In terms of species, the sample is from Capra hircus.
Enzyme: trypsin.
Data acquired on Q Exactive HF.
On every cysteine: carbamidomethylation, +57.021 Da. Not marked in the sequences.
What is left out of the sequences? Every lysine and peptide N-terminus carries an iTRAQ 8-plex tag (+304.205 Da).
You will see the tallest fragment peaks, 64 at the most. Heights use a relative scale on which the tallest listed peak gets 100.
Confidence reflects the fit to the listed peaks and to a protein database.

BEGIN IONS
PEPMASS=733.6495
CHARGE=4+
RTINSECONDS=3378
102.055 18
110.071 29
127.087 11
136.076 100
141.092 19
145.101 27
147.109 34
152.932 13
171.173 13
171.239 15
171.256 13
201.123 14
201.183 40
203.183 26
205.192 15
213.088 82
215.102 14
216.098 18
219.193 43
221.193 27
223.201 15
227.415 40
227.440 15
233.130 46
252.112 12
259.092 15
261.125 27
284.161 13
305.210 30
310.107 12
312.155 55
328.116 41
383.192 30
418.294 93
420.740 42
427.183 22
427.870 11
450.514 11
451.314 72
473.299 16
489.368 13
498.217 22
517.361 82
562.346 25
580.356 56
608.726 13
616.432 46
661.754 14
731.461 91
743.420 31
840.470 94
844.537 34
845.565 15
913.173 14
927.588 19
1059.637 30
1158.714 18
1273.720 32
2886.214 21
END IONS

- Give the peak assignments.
  451.314 [y1 +K] | 580.356 [y2 +E] | 743.420 [y3 +Y] | 840.470 [y4 +P] | 420.740 [y4 2+] | 418.294 [b1 +L] | 517.361 [b2 +V] | 616.432 [b3 +V] | 731.461 [b4 +D] | 844.537 [b5 +L] | 1059.637 [b7 +TN] | 1158.714 [b8 +V] | 1273.720 [b9 +D] | 562.346 [y2-H2O] | 927.588 [b6-H2O] | 489.368 [a2] | 213.088 [internal DP] | 215.102 [internal VD] | 216.098 [internal TN] | 284.161 [internal SVP] | 312.155 [internal VDP] | 383.192 [internal PDVA] | 427.183 [internal VDPD] | 102.055 [imm(E)] | 136.076 [imm(Y)] | 305.210 [cleaved tag]

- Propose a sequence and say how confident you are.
  LVVDLTNVDPDVAYSSVPYEK (confidence 99%)

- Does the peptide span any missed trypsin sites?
  No missed sites.

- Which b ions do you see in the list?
  b1, b2, b3, b4, b5, b7, b8 and b9.

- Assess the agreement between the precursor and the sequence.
  The error is -1.7 ppm, given a calculated m/z of 733.6507.